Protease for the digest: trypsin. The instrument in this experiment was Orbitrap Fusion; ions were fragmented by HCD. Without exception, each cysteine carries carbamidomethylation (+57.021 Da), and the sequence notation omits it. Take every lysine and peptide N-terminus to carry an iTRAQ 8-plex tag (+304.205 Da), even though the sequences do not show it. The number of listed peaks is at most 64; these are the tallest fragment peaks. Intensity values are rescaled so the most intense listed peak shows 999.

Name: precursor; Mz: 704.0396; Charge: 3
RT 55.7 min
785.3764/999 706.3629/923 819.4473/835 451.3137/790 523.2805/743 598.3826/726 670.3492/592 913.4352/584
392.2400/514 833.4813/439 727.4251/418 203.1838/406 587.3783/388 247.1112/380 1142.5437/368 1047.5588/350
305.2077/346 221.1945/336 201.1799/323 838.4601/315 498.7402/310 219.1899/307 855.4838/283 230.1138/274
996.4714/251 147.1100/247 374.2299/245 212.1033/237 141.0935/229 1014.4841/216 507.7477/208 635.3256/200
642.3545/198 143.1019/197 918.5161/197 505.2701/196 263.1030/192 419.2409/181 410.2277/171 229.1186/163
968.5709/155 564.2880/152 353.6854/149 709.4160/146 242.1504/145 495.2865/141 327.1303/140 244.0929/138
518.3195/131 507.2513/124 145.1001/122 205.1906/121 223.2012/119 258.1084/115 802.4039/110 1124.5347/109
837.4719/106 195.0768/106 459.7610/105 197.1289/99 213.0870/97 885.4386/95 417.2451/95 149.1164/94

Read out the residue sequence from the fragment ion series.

The precursor is at m/z 704.0396, its charge is 3+, and its neutral mass is 2109.097 Da.

Series: y; read from: C-terminus; start: water plus a proton (19.018):
y1 451.3137: +432.2959 = K(+304.21)
y2 598.3826: +147.0689 = F
y3 727.4251: +129.0425 = E
y4 855.4838: +128.0587 = Q
y5 968.5709: +113.0871 = L/I
From the last y ion to the intact peptide (MH+): 1141.53 = an unresolved gap

Beginning at a proton (1.007), read the b ions from the N-terminus:
b1 392.2400: +391.2327 = S with the terminal +304.21
b2 523.2805: +131.0405 = M
b3 670.3492: +147.0687 = F
b4 785.3764: +115.0272 = D
b5 913.4352: +128.0588 = Q
b6 1014.4841: +101.0489 = T
b7 1142.5437: +128.0596 = Q

So the match is SMFDQTQIQEFK, and its mass works out to 2109.103 Da. The steps do not tell L from I, so the letters chosen there are not shown by the ladders.

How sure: secure, 99%
Peak annotations: 212.1033 int(QT-H2O); 230.1138 int(QT); 242.1504 int(QI); 244.0929 int(DQ); 258.1084 int(QE); 263.1030 int(FD); 392.2400 b1; 419.2409 y4-H2O 2+; 451.3137 y1; 495.2865 a2; 505.2701 b2-H2O; 523.2805 b2; 598.3826 y2; 642.3545 a3; 670.3492 b3; 709.4160 y3-H2O; 727.4251 y3; 785.3764 b4; 837.4719 y4-H2O; 838.4601 y4-NH3; 855.4838 y4; 885.4386 a5; 913.4352 b5; 968.5709 y5; 996.4714 b6-H2O; 1014.4841 b6; 1124.5347 b7-H2O; 1142.5437 b7